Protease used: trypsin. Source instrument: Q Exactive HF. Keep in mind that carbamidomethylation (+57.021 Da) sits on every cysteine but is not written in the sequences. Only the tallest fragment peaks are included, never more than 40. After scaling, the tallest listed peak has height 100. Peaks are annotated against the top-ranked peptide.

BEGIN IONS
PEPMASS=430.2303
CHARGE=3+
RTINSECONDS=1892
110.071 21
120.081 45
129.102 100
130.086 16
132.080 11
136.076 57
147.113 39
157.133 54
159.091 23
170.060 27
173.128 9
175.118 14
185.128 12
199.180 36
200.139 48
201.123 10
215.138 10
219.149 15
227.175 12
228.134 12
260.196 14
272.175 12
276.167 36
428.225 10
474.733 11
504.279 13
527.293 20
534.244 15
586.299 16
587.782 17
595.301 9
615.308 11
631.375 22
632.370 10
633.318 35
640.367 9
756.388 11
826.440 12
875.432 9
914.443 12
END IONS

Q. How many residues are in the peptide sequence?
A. A total of 10 residues.

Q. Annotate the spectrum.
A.
ion	m/z
y1	147.113
y2	260.196
y9 2+	595.301
b4	504.279
b7	914.443
y1-H2O	129.102
y1-NH3	130.086
y9-H2O 2+	586.299
a2	219.149
Imm-H	110.071
Imm-F	120.081
Imm-W	159.091

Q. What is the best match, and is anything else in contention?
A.
  VFKEWSHDLK	good, 90%

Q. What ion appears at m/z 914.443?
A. m/z 914.443 is b7: the first 7 residues (VFKEWSH), charge 1+.